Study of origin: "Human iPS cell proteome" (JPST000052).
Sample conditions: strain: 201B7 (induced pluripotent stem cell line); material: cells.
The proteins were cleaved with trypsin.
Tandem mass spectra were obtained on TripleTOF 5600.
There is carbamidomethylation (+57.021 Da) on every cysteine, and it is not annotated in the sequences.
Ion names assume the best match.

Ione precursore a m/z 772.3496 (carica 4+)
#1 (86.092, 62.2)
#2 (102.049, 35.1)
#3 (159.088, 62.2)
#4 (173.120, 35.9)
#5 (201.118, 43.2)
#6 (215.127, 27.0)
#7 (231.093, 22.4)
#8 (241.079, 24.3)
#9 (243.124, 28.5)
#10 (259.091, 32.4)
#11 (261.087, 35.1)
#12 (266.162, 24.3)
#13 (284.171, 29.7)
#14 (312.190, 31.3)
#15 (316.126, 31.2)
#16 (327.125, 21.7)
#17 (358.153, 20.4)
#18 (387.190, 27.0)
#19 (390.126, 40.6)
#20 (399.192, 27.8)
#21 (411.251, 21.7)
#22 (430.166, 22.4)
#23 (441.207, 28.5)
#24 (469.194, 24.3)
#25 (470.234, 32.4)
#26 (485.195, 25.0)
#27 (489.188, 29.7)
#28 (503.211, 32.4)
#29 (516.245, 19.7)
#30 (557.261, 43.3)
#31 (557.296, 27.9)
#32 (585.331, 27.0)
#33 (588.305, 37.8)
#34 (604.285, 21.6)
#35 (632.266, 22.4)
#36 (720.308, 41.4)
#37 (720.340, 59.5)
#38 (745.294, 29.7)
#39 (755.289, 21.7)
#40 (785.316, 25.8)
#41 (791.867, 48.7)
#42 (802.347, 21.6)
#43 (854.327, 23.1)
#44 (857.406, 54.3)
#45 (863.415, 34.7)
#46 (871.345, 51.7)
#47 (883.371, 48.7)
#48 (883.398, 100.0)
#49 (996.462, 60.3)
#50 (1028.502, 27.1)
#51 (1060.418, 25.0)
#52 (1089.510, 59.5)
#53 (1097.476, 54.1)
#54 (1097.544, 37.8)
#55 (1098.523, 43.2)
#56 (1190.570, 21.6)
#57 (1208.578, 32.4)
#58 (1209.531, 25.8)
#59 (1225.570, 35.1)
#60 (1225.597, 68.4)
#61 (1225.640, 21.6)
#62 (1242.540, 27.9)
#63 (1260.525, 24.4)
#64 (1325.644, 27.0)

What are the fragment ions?
y7 at 883.398; y10 at 1225.597; y8 at 996.462; y6 at 720.340; y14(2+) at 857.406; b8-18 at 871.345; y13(2+) at 791.867; y5 at 557.261; b2 at 201.118; int(MEE) at 390.126; y9 at 1097.544; y4 at 470.234; int(EELM) at 503.211; y10-17 at 1208.578; y2 at 284.171; b11-18 at 1242.540; y3 at 399.192; b3 at 387.190; b7-17 at 785.316; int(YYSA) at 485.195; b11 at 1260.525; y2-18 at 266.162; int(WEN) at 430.166; y10-18(2+) at 604.285; b7 at 802.347; b4 at 516.245

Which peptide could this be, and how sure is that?
* SIWENGDSLEELMEEVQTLYYSADHK | 0.99

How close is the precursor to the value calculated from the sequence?
Error -5.5 ppm vs. calculated m/z 772.3538.

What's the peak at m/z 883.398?
m/z 883.398: y7, the last 7 residues (YYSADHK), charge 1+.

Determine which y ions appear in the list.
y2, y3, y4, y5, y6, y7, y8, y9, y10, y13 and y14.

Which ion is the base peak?
Identity of m/z 883.398: y7 - the last 7 residues (YYSADHK), charge 1+.